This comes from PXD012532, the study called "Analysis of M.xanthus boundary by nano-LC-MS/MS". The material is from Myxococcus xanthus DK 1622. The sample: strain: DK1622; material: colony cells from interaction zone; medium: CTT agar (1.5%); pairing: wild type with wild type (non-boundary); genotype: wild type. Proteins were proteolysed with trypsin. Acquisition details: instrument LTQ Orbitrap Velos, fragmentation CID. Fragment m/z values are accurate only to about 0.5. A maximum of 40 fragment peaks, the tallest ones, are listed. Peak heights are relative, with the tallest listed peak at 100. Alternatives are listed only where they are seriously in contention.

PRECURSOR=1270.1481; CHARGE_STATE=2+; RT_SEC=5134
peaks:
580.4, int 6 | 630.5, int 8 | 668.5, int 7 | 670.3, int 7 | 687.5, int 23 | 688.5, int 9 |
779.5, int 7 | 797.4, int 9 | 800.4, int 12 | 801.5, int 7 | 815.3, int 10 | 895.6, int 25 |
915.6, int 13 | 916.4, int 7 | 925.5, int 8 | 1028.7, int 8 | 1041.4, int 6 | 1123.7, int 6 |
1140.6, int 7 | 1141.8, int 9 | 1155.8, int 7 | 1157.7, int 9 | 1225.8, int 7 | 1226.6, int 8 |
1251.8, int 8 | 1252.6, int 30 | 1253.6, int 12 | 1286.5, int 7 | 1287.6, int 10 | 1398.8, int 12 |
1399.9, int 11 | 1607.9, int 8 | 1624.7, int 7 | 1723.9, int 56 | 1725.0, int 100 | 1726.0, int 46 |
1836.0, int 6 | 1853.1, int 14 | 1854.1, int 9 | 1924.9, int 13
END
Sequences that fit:
1. QTVASGAAEPEVIEQ(deam)IDIGGPAMVR, 90%
2. QTVASGAAEPEVIEQIDIGGPAMVR as its M+1 isotope, 5%
Deamidation and a 13C precursor both add about 1 Da.
PTMs: deamidation on Q15
Chemical formula: C108H179N29O39S
Monoisotopic mass: 2538.2636 Da
Precursor error: +7.1 ppm
Source protein: Bifunctional purine biosynthesis protein PurH (purH, Q1D898)
Neutral mass: 2538.282 Da
Order not fixed by the main ion series: Q1-T2, V3-A7, A8-E9, P10-E11, V12-I13, G20-R25
Peak identities, assuming the first:
mz,ion
1725.0,y16+
1726.0,y16+ iso1
895.6,b10-NH3+
687.5,y7+
1853.1,b18+
1924.9,y18+
915.6,y9+
800.4,y8+
815.3,b9+
688.5,y7+ iso1
797.4,b9-H2O+
1157.7,y11+
630.5,y6+
1607.9,b16-NH3+
1028.7,y10+
916.4,y9+ iso1
668.5,b8-H2O+
1624.7,b16+
1225.8,a13+
801.5,y8+ iso1
1155.8,y23++
670.3,y7-NH3+
1286.5,y12+
1041.4,b11+
1123.7,b12-NH3+